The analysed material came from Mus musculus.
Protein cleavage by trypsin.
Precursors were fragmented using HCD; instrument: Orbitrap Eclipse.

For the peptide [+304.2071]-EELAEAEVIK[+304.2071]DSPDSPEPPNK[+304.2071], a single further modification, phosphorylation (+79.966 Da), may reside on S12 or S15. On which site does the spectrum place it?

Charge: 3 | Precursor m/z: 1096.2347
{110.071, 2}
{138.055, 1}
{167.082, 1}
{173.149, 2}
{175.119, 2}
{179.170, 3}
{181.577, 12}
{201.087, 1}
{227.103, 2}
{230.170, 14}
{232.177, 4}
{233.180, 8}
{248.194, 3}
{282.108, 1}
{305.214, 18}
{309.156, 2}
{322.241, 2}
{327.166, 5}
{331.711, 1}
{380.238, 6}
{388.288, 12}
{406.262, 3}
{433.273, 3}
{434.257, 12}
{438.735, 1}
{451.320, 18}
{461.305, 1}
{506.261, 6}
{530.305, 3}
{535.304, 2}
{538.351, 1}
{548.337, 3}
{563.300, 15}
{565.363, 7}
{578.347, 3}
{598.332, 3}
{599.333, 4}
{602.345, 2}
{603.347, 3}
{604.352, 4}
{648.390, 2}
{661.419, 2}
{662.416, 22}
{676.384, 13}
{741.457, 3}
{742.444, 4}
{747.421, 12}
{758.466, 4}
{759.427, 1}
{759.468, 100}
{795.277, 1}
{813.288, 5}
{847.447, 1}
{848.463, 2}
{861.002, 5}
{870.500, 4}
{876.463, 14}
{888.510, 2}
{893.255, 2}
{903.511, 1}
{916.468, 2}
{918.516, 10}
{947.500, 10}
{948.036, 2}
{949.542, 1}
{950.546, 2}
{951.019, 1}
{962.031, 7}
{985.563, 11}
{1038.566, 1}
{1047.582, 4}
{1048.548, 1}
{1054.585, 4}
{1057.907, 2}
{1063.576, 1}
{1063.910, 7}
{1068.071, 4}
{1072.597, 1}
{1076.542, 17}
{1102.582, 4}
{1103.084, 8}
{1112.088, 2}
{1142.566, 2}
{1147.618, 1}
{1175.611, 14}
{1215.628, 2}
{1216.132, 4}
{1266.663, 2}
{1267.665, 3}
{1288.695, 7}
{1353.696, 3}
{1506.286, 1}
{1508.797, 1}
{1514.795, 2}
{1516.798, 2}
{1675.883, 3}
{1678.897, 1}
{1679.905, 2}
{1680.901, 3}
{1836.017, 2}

The site turns out to be S15: [+304.2071]-EELAEAEVIK[+304.2071]DSPDS[+79.9663]PEPPNK[+304.2071]. The observation of b(12)^2+ at 962.031 and b(14)^2+ at 1068.071 is consistent with S15 and inconsistent with S12.

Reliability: highly likely, 95%
Annotation: y(4) 759.468, y(3) 662.416, intact tag 305.214, y(1) 451.320, b(7) 1076.542, b(2) 563.300, b(8) 1175.611, b(5) 876.463, b(3) 676.384, b(4) 747.421, b(1) 434.257, y(6) 985.563, b(11)^2+ 918.516, b(6) 947.500, b(15)-H3PO4^2+ isotope 1103.084, b(9) 1288.695, b(12)^2+ 962.031, y(2) 565.363, y(4)^2+ 380.238, b(10)^2+ 861.002, b(15)-H3PO4^2+ 1102.582, y(7)-H3PO4 1054.585, y(5)-H2O 870.500, b(17)-H3PO4^2+ isotope 1216.132, b(14)^2+ 1068.071, y(4)-NH3 742.444, y(10)-H3PO4 1353.696, a(1) 406.262, y(2)-NH3 548.337, y(9)-H3PO4 isotope 1267.665, y(4)-H2O 741.457, a(3) 648.390, int PPN 309.156, y(9)-H3PO4 1266.663, b(11) 1836.017, a(2) 535.304, a(5) 848.463, int IK[+304.2071]D 661.419, y(5) 888.510, b(15)-H2O^2+ 1142.566, b(17)-H3PO4^2+ 1215.628, int PE 227.103, a(7) 1048.548, y(12)-H3PO4^2+ 951.019, a(8) 1147.618, parent-H3PO4^3+ 1063.576, int AE 201.087, y(3)^2+ 331.711